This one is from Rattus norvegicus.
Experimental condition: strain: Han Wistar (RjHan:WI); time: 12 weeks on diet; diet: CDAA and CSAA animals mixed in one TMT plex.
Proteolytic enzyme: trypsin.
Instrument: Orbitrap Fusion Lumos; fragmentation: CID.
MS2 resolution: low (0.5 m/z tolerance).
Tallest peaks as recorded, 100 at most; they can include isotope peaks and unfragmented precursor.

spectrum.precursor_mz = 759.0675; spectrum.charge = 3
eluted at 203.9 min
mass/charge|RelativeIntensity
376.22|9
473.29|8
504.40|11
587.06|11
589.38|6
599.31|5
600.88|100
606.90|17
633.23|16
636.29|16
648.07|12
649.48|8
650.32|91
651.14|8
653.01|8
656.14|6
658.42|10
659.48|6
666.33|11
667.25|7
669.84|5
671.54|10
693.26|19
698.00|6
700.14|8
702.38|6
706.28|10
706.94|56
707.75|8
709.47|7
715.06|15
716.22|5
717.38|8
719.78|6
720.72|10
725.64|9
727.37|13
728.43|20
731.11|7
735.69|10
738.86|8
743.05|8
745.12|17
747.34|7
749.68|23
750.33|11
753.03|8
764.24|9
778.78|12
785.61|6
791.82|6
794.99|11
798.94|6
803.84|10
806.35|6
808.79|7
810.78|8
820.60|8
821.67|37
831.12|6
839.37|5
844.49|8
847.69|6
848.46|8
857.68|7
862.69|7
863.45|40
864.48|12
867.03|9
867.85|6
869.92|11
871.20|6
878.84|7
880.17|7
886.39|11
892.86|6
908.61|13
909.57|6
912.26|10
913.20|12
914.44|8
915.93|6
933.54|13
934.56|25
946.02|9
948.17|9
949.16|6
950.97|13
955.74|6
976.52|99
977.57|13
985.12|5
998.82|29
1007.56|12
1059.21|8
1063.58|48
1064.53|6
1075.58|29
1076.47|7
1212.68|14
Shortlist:
  [+229.1629]-GGSGLGYLEHVLVMEEISR 0.99
Modifications: a TMT 6/10/11-plex tag on the N-terminus
Monoisotopic mass: 2274.1881 Da
Error: -3.3 ppm
Cleavages seen: 11 of 18
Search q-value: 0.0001
Organism: Rattus norvegicus
Precursor neutral mass: 2274.181 Da
Specificity: one end was not made by the enzyme
Peak assignments: y4 at 504.40 | y5 at 633.23 | y6 at 764.24 | y7 at 863.45 | y8 at 976.52 | y9 at 1075.58 | y10 at 1212.68 | y10^2+ at 606.90 | y11^2+ at 671.54 | b6 at 658.42 | b8 at 934.56 | b9 at 1063.58 | b10^2+ at 600.88 | b11^2+ at 650.32 | b12^2+ at 706.94 | b15^2+ at 886.39 | b16^2+ at 950.97 | b17^2+ at 1007.56 | y7 isotope at 864.48 | y8 isotope at 977.57 | b9 isotope at 1064.53 | y9 isotope at 1076.47